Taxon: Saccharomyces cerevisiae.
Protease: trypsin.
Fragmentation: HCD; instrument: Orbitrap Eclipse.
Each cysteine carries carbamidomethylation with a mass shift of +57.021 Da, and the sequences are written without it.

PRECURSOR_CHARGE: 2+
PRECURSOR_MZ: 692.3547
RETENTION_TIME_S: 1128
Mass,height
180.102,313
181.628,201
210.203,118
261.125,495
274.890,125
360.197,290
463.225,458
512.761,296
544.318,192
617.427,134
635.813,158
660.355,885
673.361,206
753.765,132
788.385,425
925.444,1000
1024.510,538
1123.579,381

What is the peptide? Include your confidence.
LM[Oxidation]VVHDENGVVR [almost certain, 99%]

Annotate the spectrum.
544.318 is y5; 673.361 is y6; 788.385 is y7; 925.444 is y8; 463.225 is y8++; 1024.510 is y9; 512.761 is y9++; 1123.579 is y10; 635.813 is y11++; 261.125 is b2; 360.197 is b3; 660.355 is p-CH4SO++

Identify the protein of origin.
Iron transporter SMF3 (SMF3, Q12078), residues 401 to 412.

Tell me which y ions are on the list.
y5, y6, y7, y8, y9, y10 and y11.

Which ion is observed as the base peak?
m/z 925.444 is identified as y8, representing the last 8 residues (HDENGVVR), charge 1+.